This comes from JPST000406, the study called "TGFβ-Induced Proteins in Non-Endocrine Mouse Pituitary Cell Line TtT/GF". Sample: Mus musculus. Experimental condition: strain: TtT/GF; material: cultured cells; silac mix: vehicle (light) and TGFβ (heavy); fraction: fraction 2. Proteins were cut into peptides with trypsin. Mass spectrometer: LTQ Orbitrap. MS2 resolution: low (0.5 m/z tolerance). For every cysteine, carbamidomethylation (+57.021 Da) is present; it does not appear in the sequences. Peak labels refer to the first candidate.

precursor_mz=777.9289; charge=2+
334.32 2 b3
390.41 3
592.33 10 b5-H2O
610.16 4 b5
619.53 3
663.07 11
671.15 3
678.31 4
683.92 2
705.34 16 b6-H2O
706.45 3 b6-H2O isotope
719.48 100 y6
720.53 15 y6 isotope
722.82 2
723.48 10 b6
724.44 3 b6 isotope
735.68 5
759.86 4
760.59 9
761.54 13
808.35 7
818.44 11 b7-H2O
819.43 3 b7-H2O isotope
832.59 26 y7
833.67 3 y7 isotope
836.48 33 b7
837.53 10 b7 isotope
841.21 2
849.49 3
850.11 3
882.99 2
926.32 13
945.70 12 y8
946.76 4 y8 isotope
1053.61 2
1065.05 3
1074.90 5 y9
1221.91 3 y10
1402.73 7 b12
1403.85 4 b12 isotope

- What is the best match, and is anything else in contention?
  1. EGFFELIPQDLIK(+6) - 99%

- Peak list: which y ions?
  y6, y7, y8, y9 and y10.

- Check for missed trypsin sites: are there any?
  There are none.